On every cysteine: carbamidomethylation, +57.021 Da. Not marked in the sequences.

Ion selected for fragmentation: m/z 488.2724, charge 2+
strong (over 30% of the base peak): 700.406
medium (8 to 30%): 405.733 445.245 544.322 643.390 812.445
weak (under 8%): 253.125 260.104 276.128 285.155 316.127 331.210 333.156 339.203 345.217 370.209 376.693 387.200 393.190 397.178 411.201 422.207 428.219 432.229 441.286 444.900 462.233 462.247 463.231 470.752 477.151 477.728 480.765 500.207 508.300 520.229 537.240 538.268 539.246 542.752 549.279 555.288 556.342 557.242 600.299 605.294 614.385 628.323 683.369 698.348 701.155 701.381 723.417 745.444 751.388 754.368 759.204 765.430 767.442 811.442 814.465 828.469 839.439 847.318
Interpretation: FQGVVNVGR
ID confidence: 99%
Modified residues: none; Error: +0.5 ppm; Source protein: OmpA-OmpF porin, OOP family (SAMN05444388_104169, A0A1M6V170); Residues: 109-117; Taxon: Flavobacterium johnsoniae; Neutral mass: 974.530 Da; Residues whose order the peaks leave open: V5-N6, V7-R9
Ions assigned: 285.155: int QGV | 316.127: b3-NH3 | 331.210: y3 | 333.156: b3 | 370.209: int GVVN | 432.229: b4 | 544.322: y5 | 643.390: y6 | 700.406: y7 | 811.442: y8-NH3 | 828.469: y8

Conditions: Derived from Flavobacterium johnsoniae. Experimental condition: medium: CYE medium. Peptides were generated by digestion with trypsin. The instrument in this experiment was timsTOF Pro.